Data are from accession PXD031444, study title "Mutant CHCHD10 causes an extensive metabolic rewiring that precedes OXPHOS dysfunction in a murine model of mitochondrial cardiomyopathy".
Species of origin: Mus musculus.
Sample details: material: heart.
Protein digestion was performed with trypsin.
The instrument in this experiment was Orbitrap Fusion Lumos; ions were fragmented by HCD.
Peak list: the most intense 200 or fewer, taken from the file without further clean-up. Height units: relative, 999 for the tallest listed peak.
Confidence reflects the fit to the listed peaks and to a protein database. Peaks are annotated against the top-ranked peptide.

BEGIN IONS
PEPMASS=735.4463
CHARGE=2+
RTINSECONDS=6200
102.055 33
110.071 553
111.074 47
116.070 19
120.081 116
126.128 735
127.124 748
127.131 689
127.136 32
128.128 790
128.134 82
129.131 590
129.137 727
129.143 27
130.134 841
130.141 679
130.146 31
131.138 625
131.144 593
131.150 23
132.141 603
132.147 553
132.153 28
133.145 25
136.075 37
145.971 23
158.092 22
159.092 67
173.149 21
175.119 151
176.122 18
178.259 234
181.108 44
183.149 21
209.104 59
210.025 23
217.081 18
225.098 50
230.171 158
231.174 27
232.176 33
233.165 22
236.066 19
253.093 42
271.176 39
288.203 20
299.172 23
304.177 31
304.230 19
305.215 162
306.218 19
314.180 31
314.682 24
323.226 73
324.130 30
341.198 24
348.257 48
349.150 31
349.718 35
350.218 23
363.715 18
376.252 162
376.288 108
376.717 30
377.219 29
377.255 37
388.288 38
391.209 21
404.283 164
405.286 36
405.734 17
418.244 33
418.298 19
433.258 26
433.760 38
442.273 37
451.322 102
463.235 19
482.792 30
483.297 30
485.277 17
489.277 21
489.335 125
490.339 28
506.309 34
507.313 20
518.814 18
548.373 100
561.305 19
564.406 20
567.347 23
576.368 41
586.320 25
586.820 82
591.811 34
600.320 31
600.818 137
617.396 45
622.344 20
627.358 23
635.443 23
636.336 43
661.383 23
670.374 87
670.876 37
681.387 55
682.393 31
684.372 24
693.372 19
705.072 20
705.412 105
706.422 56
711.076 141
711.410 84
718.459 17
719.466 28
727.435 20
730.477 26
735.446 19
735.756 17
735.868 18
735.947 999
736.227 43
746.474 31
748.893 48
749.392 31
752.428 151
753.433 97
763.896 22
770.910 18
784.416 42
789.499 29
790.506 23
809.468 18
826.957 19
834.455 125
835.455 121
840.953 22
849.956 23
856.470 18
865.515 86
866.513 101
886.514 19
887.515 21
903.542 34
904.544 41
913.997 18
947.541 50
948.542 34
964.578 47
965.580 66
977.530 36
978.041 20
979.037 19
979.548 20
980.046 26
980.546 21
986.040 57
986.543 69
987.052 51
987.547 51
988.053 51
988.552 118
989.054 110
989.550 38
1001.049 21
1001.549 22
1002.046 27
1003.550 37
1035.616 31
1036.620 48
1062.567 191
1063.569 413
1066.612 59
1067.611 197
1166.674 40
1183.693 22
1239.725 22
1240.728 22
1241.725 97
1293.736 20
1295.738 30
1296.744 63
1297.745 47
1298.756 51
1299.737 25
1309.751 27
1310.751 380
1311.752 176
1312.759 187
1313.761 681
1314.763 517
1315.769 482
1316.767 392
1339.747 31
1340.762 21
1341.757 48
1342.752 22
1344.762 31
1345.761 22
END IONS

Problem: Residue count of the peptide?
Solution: A total of 10 residues.

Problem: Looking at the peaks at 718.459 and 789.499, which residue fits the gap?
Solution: Gap 71.040: alanine (A), residue mass 71.037.

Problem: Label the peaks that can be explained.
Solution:
- 120.081: immonium F
- 126.128: reporter ion
- 127.124: reporter ion
- 127.131: reporter ion
- 127.136: reporter ion
- 128.128: reporter ion
- 128.134: reporter ion
- 129.131: reporter ion
- 129.137: reporter ion
- 129.143: reporter ion
- 130.134: reporter ion
- 130.141: reporter ion
- 130.146: reporter ion
- 131.138: reporter ion
- 131.144: reporter ion
- 131.150: reporter ion
- 132.141: reporter ion
- 132.147: reporter ion
- 132.153: reporter ion
- 133.145: reporter ion
- 136.075: immonium Y
- 158.092: y1-NH3+
- 175.119: y1+
- 176.122: y1+ isotope
- 271.176: y2-NH3+
- 288.203: y2+
- 305.215: cleaved tag
- 306.218: cleaved tag isotope
- 376.288: a1+
- 404.283: b1+
- 405.286: b1+ isotope
- 418.244: y3-NH3+
- 489.277: y4-NH3+
- 506.309: y4+
- 507.313: y4+ isotope
- 567.347: b2+
- 681.387: b3+
- 682.393: b3+ isotope
- 718.459: y6+
- 735.446: precursor++
- 752.428: b4+
- 753.433: b4+ isotope
- 789.499: y7+
- 790.506: y7+ isotope
- 865.515: b5+
- 886.514: y8-NH3+
- 903.542: y8+
- 964.578: b6+
- 1035.616: b7+
- 1066.612: y9+

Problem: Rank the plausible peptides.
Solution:
  (+304.21)-VYNALVAFIR, probability 99%

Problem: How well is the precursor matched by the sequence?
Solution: Calc. m/z 735.4436, error +3.7 ppm.

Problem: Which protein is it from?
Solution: Threonine--tRNA ligase, mitochondrial (Tars2, Q3UQ84), residues 336 to 345.

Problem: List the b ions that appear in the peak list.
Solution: b1, b2, b3, b4, b5, b6 and b7.